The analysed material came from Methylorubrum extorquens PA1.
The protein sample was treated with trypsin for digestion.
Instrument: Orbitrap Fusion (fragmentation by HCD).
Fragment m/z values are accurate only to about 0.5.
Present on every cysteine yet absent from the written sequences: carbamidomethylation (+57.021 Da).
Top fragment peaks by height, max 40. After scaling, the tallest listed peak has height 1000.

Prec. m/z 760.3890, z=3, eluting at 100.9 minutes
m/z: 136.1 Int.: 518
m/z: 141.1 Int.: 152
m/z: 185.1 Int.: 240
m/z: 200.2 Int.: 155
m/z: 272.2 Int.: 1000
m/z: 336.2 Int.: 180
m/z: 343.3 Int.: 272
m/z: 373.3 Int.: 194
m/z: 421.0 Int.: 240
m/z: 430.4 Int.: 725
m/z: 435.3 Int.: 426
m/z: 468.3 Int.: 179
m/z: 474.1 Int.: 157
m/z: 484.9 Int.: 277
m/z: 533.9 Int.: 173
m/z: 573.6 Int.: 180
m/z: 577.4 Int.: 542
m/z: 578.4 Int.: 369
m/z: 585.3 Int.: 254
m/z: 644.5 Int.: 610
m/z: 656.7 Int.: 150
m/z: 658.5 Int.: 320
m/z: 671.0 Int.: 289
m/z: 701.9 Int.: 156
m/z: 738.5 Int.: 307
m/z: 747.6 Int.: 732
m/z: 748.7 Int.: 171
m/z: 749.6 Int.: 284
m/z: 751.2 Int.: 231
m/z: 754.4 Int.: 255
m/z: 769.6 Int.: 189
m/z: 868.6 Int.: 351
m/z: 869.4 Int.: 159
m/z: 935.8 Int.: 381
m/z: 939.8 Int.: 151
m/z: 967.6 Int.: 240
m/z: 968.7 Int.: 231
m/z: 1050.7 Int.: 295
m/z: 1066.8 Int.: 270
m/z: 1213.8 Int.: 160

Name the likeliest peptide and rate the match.
ALGVGDGAQVVVYDGMGLFSAPR
Reliability: high

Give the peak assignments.
- imm. Y, 136.1
- b2, 185.1
- y2, 272.2
- y3, 343.3
- y4, 430.4
- y9²⁺, 468.3
- b12²⁺, 533.9
- y5, 577.4
- y12²⁺, 656.7
- y7, 747.6
- y7+i, 748.7
- b9, 769.6
- b10, 868.6
- b10+i, 869.4
- y9, 935.8
- b11, 967.6
- y10, 1050.7
- b12, 1066.8
- y11, 1213.8

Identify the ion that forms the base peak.
Ion y2 is the peak at m/z 272.2: the last 2 residues (PR), charge 1+.